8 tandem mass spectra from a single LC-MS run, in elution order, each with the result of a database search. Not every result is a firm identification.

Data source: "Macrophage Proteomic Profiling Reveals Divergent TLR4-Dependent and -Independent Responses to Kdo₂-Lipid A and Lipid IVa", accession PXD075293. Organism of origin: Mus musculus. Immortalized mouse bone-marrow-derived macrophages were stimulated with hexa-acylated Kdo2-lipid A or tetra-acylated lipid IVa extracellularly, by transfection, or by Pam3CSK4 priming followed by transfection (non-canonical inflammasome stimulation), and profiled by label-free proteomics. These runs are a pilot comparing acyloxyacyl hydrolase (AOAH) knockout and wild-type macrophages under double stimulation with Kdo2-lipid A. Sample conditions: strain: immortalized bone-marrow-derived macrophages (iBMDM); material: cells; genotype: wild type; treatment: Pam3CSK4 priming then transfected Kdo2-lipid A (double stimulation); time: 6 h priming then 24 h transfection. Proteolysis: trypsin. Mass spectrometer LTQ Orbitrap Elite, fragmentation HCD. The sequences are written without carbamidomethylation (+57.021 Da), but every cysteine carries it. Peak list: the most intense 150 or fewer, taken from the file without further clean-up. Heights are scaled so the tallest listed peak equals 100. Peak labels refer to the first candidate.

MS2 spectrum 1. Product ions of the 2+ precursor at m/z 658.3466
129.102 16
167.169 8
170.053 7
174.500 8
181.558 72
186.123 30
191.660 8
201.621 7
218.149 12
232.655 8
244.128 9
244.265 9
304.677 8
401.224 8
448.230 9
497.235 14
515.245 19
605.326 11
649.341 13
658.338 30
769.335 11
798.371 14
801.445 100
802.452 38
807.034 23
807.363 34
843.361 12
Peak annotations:
- 218.149: y(2)
- 605.326: y(6)
- 801.445: y(8)
- 401.224: y(8)^2
- 515.245: b(5)
- 129.102: y(1)-H2O
- 497.235: b(5)-H2O
- 649.341: parent-H2O^2
- 802.452: y(8) M+1
Candidate: LANSEPVGTQTAK
Reliability: likely, 80%
Measured neutral mass: 1314.679 Da

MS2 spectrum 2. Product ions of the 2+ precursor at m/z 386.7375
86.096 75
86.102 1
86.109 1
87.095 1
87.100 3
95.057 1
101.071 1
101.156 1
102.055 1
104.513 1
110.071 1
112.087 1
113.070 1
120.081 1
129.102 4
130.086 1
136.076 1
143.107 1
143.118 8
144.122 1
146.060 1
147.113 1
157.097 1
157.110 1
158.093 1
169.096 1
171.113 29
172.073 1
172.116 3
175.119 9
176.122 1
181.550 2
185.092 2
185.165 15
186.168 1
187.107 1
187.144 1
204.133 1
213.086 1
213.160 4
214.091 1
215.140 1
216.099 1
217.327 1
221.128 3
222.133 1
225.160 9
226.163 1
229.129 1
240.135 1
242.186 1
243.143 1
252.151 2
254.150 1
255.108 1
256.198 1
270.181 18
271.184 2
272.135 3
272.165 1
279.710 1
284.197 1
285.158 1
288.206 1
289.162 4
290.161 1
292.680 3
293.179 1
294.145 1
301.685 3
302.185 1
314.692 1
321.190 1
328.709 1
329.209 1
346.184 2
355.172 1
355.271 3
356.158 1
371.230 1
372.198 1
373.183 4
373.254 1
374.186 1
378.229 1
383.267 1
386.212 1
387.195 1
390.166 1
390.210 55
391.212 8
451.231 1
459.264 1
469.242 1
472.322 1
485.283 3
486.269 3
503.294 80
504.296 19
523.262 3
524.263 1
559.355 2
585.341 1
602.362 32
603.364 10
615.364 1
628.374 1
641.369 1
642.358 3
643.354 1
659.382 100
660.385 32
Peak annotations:
- 175.119: y(1)
- 289.162: y(2)
- 390.210: y(3)
- 503.294: y(4)
- 252.151: y(4)^2
- 602.362: y(5)
- 301.685: y(5)^2
- 659.382: y(6)
- 171.113: b(2)
- 270.181: b(3)
- 383.267: b(4)
- 157.110: y(1)-H2O
- 158.093: y(1)-NH3
- 272.135: y(2)-NH3
- 372.198: y(3)-H2O
- 373.183: y(3)-NH3
- 485.283: y(4)-H2O
- 486.269: y(4)-NH3
- 243.143: y(4)-H2O^2
- 585.341: y(5)-NH3
- 292.680: y(5)-H2O^2
- 641.369: y(6)-H2O
- 642.358: y(6)-NH3
- 321.190: y(6)-H2O^2
- 143.118: a(2)
- 242.186: a(3)
- 355.271: a(4)
- 129.102: int. GV-CO
- 157.097: int. GV
- 185.165: int. VI-CO
- 187.144: int. IT-CO
- 213.160: int. VI
- 215.140: int. IT
- 216.099: int. TN
- 371.230: int. GVIT
- 86.096: L/I immonium
- 112.087: R-NH3 immonium
- 144.122: a(2) M+1
- 172.116: b(2) M+1
- 176.122: y(1) M+1
- 186.168: int. VI-CO M+1
- 271.184: b(3) M+1
- 293.179: y(5)-H2O^2 M+1
- 302.185: y(5)^2 M+1
- 374.186: y(3)-NH3 M+1
- 391.212: y(3) M+1
- 504.296: y(4) M+1
- 603.364: y(5) M+1
- 660.385: y(6) M+1
Candidate: IGVITNR
Reliability: very likely, 95%
Modified residues: none
Share of listed intensity explained: 90%
Backbone bonds with an ion: 6 of 6
Measured neutral mass: 771.460 Da

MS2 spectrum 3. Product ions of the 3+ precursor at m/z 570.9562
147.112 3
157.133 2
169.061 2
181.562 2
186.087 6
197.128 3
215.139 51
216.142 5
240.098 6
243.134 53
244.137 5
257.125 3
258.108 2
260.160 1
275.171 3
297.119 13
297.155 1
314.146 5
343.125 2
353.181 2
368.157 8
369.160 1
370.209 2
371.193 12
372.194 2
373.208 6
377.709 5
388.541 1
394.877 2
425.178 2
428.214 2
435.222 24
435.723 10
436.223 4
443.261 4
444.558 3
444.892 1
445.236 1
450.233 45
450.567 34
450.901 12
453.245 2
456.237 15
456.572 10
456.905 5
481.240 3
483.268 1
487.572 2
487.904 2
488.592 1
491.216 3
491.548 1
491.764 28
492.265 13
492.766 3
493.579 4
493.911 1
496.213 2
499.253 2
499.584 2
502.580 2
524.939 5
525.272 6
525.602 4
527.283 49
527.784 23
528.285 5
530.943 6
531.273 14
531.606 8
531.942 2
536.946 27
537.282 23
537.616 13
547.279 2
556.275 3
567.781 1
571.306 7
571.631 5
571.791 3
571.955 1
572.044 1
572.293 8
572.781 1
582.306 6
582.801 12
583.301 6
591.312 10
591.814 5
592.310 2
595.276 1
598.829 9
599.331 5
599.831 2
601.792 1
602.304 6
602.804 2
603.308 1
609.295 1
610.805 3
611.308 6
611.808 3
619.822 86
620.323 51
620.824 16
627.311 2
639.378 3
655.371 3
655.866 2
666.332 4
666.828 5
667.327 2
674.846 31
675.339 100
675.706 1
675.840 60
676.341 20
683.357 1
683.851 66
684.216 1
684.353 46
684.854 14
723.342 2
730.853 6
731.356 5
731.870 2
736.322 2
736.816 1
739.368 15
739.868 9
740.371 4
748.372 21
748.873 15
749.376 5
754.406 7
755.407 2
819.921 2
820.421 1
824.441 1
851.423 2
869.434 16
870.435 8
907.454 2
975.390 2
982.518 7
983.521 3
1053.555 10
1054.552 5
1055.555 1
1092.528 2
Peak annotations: none
Candidate: no reliable match
Measured neutral mass: 1709.847 Da

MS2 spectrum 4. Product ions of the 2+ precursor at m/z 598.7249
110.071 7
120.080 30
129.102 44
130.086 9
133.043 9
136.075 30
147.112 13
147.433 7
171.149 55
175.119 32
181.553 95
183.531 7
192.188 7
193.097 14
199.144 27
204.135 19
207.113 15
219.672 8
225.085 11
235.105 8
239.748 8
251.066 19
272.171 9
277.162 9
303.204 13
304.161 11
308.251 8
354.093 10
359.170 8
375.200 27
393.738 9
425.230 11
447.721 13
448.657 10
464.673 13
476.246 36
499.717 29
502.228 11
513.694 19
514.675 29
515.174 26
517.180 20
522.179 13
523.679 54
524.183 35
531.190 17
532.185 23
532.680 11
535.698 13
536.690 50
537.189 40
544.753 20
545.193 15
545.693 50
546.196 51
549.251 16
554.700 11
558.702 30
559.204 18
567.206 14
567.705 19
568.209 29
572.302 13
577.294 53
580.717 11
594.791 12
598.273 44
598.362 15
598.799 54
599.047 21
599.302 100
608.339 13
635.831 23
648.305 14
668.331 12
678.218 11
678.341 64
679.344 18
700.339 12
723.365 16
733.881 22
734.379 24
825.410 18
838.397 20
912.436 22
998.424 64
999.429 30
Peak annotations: none
Candidate: no peptide assigned
Measured neutral mass: 1195.435 Da

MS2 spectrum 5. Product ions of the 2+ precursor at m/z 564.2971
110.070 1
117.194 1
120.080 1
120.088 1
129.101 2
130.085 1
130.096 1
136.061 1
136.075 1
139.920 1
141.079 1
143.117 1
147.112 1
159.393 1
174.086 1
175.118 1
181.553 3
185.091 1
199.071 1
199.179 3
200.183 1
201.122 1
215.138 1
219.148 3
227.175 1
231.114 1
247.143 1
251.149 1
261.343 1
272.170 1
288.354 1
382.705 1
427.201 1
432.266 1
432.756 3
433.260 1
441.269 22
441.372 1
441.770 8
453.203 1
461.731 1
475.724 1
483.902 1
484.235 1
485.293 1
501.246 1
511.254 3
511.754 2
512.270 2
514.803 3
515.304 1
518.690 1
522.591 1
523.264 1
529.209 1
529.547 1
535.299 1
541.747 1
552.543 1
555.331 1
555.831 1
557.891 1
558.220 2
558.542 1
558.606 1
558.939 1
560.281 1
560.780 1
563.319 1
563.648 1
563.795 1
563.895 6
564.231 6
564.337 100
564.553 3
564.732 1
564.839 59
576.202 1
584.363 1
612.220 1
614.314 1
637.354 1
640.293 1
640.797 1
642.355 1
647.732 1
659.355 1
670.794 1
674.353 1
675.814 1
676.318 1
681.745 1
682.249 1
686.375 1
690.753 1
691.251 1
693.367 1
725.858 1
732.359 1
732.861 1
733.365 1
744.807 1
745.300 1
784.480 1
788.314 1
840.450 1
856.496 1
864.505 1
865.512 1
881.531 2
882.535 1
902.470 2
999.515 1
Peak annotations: none
Candidate: not identified
Measured neutral mass: 1126.580 Da

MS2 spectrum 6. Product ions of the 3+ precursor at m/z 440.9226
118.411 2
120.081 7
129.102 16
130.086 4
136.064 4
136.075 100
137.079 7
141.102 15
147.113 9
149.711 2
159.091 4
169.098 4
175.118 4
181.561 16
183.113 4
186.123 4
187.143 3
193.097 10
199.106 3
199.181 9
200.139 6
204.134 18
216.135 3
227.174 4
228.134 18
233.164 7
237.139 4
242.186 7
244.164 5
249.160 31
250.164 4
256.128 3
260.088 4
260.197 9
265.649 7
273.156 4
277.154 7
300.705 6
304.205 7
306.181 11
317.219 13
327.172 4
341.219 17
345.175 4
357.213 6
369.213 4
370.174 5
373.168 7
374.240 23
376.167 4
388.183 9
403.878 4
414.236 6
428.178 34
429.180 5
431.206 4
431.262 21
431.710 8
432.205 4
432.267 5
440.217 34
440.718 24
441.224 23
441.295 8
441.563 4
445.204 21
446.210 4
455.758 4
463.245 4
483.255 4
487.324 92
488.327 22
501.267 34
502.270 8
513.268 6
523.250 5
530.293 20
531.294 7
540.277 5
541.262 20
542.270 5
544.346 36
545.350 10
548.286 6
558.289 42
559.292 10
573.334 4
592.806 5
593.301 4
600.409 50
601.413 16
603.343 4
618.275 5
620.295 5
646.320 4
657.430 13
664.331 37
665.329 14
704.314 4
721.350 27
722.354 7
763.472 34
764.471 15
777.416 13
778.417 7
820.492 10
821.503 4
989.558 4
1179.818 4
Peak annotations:
- 147.113: y(1)
- 260.197: y(2)
- 487.324: y(4)
- 244.164: y(4)^2
- 600.409: y(5)
- 300.705: y(5)^2
- 721.350: b(7)
- 129.102: y(1)-H2O
- 130.086: y(1)-NH3
- 242.186: y(2)-H2O
- 704.314: b(7)-NH3
- 120.081: F immonium
- 488.327: y(4) M+1
- 601.413: y(5) M+1
- 722.354: b(7) M+1
Candidate: TFSGLQSLQVLK
Reliability: long shot, 30%
Measured neutral mass: 1319.746 Da

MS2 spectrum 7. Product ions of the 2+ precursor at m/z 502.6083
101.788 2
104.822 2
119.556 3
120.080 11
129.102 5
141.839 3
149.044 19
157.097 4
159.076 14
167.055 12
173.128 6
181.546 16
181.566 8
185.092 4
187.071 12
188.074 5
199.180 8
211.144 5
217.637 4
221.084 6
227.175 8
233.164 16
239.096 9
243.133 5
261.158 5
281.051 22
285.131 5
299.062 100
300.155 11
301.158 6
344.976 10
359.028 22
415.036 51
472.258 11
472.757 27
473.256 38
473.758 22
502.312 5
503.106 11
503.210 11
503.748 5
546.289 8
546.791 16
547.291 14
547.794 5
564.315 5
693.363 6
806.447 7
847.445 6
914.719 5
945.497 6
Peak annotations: none
Candidate: none found
Measured neutral mass: 1003.202 Da

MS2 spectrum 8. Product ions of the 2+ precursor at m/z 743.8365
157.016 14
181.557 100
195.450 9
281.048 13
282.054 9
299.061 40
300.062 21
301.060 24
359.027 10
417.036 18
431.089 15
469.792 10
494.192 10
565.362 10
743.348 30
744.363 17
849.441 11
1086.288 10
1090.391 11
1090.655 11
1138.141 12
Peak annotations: none
Candidate: unknown
Measured neutral mass: 1485.658 Da